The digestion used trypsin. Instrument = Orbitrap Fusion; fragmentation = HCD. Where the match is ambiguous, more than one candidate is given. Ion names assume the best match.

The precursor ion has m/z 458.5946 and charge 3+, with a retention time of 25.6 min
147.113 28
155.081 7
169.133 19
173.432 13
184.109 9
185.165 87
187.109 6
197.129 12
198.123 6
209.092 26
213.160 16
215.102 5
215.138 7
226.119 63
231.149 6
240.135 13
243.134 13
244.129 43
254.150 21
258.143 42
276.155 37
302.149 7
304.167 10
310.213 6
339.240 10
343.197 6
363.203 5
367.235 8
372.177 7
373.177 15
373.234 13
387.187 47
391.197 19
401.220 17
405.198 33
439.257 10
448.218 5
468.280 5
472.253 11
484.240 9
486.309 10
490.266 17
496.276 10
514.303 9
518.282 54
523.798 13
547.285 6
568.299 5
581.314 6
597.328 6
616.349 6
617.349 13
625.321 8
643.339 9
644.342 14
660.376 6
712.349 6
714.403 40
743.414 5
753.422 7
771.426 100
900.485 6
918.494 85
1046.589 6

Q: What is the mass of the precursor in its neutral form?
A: 1372.762 Da, found by subtracting 1.00728 from the m/z and multiplying the difference by 3.

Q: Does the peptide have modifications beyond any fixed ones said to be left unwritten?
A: No reportable modification.

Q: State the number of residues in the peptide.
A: It contains 12 residues.

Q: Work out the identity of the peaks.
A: y1+ = 147.113, y2+ = 276.155, y3+ = 405.198, y4+ = 518.282, y5+ = 617.349, y6+ = 714.403, y7+ = 771.426, y8+ = 918.494, y9+ = 1046.589, y9++ = 523.798, y10++ = 581.314, b2+ = 213.160, b6+ = 660.376, y2-H2O+ = 258.143, y3-H2O+ = 387.187, y8-H2O+ = 900.485, b4-NH3+ = 439.257, b6-NH3+ = 643.339, a2+ = 185.165, int GP = 155.081, int PV-CO = 169.133, int VD-CO = 187.109, int PV = 197.129, int VD = 215.102, int IE-CO = 215.138, int IE = 243.134, int DK = 244.129, int GPV = 254.150, int FGP = 302.149, int PVI = 310.213, int VDK = 343.197, int GPVI = 367.235, int IEE = 372.177, int DKF = 391.197, int FGPV = 401.220, int DKFG = 448.218, int VDKF = 490.266, int PVIEE = 568.299

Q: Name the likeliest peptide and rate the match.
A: IVDKFGPVIEEK (secure, 99%)

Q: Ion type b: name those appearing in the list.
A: b2 and b6.

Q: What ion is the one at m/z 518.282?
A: The ion observed at m/z 518.282 is y4+. It represents the last 4 residues (IEEK), charge 1+.

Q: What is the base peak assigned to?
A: m/z 771.426 is identified as y7+, representing the last 7 residues (GPVIEEK), charge 1+.